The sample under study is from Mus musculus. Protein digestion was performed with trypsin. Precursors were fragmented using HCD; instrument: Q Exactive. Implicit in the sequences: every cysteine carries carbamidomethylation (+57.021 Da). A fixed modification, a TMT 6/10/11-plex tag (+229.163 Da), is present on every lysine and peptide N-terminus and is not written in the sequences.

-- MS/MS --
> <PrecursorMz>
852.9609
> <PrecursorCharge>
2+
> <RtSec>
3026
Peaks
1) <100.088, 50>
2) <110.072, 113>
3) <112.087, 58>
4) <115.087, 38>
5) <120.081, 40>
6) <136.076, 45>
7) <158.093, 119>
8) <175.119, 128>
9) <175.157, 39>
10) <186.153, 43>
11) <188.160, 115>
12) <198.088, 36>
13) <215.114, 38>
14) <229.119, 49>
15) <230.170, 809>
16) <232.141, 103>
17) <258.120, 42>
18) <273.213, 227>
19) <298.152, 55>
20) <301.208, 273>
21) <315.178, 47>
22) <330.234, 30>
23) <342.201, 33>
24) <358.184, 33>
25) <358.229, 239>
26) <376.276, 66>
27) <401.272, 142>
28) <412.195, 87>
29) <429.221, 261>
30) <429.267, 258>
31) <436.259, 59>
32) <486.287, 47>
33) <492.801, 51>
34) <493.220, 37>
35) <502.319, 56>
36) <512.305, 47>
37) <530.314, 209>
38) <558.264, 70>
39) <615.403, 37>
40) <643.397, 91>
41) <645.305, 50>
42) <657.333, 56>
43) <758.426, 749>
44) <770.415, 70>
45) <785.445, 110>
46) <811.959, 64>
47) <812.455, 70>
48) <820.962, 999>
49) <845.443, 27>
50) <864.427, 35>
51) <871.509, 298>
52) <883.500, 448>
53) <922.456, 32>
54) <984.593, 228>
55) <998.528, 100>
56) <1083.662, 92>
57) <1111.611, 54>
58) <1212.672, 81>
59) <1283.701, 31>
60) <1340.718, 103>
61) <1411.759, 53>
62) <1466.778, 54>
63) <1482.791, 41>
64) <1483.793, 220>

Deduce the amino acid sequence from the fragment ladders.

Neutral precursor mass: 1703.907 Da, from m/z 852.9609 at charge 2+.

y ladder as read from the C-terminus, with water plus a proton (19.018) as the base:
y1 175.119: +156.101 = R
y2 232.141: +57.022 = G
y4 493.220: +261.079 = a gap that fits C(+57.02) + T, or M(+15.99) + N (order open)
MH+ minus the last y ion: 1211.69 = a gap, not read here

The b ladder begins at 1.007 (a proton) and is read from the N-terminus:
b1 301.208: +300.201 = A with the terminal +229.16
b2 358.229: +57.021 = G
b3 429.267: +71.038 = A
b4 530.314: +101.047 = T
b5 643.397: +113.083 = L/I
b6 758.426: +115.029 = D
b7 871.509: +113.083 = L/I
b8 984.593: +113.084 = L/I
b9 1083.662: +99.069 = V

Joining the ladders at b 1083.662 and y 493.220: 129.04 = E

Sequence with mass gaps: AGATLDLLVE(261.079 Da)GR. I and L are not distinguished.

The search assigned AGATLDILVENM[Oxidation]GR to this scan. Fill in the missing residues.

- NM[Oxidation]: calculated 261.078, observed 261.079
Calculated mass 1703.908 Da; observed 1703.907 Da.

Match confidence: 99%
Peaks accounted for: 112.087 = imm(R-17), 158.093 = y1-17, 175.119 = y1, 215.114 = y2-17, 230.170 = tag ion, 232.141 = y2, 273.213 = a1, 301.208 = b1, 315.178 = y3-64, 330.234 = a2, 342.201 = int. LDI, 358.229 = b2, 401.272 = a3, 429.221 = y4-64, 429.267 = b3, 493.220 = y4, 502.319 = a4, 512.305 = b4-18, 530.314 = b4, 558.264 = y5-64, 615.403 = a5, 643.397 = b5, 657.333 = y6-64, 758.426 = b6, 770.415 = y7-64, 820.962 = precursor-64^2+, 871.509 = b7, 883.500 = y8-64, 984.593 = b8, 998.528 = y9-64, 1083.662 = b9, 1111.611 = y10-64, 1283.701 = y12-64, 1340.718 = y13-64